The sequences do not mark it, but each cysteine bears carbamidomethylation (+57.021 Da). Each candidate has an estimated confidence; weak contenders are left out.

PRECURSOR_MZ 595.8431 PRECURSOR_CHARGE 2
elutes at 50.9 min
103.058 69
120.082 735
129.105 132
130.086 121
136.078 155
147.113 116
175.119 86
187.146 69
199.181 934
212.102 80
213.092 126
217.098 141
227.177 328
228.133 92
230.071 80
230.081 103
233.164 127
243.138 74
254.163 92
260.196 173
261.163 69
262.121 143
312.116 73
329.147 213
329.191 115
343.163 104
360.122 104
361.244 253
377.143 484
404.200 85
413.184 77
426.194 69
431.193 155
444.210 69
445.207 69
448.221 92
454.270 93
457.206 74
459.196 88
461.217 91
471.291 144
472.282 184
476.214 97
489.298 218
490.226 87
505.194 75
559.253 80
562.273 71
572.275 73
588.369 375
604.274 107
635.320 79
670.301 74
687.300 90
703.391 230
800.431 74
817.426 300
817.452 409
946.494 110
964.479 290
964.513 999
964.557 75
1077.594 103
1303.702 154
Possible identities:
1. LLFNDVQTLK (prob. 0.99)
PTMs: none; Elemental formula: C55H91N13O16; Precursor mass error: +0.8 ppm; Backbone bonds with an ion: 9 of 9; Measured neutral mass: 1189.672 Da; Order not fixed by the main ion series: none
Annotation: 120.08 imm F, 130.09 y1-NH3, 147.11 y1, 199.18 a2, 227.18 b2, 228.13 VQ internal, 260.20 y2, 262.12 FN internal, 329.15 NDV internal, 343.16 DVQ internal, 361.24 y3, 377.14 FND internal, 444.21 DVQT internal, 457.21 NDVQ internal, 471.29 y4-H2O, 472.28 y4-NH3, 476.21 FNDV internal, 489.30 y4, 490.23 LFND internal, 588.37 y5, 703.39 y6, 800.43 y7-NH3, 817.45 y7, 946.49 y8-H2O, 964.51 y8, 1077.59 y9

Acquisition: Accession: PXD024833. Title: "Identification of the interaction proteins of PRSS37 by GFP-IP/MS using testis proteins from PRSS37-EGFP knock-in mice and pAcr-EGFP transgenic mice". Organism of origin: Mus musculus. Recorded for this sample: material: testis; genotype: pAcr-EGFP transgenic; extract: anti-GFP immunoprecipitation. Protease used: trypsin. Instrument for these spectra: TripleTOF 5600.